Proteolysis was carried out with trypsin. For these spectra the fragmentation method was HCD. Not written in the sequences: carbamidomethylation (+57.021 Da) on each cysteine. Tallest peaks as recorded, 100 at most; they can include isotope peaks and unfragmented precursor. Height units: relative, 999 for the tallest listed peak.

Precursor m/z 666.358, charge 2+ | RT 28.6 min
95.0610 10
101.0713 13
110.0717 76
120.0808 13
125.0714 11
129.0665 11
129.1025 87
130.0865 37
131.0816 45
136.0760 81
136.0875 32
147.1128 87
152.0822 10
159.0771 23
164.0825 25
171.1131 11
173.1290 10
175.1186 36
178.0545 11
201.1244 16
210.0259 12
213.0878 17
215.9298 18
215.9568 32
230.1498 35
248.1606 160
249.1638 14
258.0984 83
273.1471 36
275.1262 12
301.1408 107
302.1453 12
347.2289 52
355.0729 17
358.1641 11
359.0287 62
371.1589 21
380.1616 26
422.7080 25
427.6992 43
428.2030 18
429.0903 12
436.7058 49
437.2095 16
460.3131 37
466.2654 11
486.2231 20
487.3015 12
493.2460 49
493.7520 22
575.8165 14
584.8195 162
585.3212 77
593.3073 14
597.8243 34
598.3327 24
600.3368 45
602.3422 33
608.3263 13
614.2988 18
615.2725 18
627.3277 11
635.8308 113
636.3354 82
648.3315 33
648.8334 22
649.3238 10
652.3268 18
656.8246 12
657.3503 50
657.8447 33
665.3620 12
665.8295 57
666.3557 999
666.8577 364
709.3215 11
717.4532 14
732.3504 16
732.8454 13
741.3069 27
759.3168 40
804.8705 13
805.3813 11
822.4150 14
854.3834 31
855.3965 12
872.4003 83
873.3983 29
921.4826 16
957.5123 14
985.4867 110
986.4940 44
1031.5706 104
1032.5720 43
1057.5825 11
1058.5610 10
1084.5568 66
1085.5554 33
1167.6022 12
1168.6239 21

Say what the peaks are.
147.1128  y1
248.1606  y2
347.2289  y3
460.3131  y4
717.4532  y7
1031.5706  y10
1168.6239  y11
584.8195  y11++
164.0825  b1
301.1408  b2
358.1641  b3
486.2231  b4
615.2725  b5
759.3168  b7
380.1616  b7++
872.4003  b8
436.7058  b8++
985.4867  b9
493.2460  b9++
1084.5568  b10
593.3073  b11++
129.1025  y1-H2O
130.0865  y1-NH3
230.1498  y2-H2O
957.5123  y9-NH3
575.8165  y11-H2O++
741.3069  b7-H2O
371.1589  b7-H2O++
854.3834  b8-H2O
427.6992  b8-H2O++
1167.6022  b11-H2O
136.0875  a1
273.1471  a2
657.3503  prec-H2O++
666.3557  prec++
173.1290  internal-SI-CO
201.1244  internal-SI
101.0713  imm. Q
110.0717  imm. H
249.1638  y2 13C
302.1453  b2 13C
428.2030  b8-H2O++ 13C
437.2095  b8++ 13C
493.7520  b9++ 13C
585.3212  y11++ 13C
666.8577  prec++ 13C
873.3983  b8 13C
986.4940  b9 13C
1032.5720  y10 13C
1085.5554  b10 13C

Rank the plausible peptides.
(+26)-HHGQEGSILVTK - 85%

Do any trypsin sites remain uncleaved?
It has none.

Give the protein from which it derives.
Mannose-1-phosphate guanylyltransferase catalytic subunit beta (Gmppb, Q8BTZ7), residues 126 to 137.

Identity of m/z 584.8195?
m/z: 584.8195 | Ion: y11++ | Description: the last 11 residues (HGQEGSILVTK), charge 2+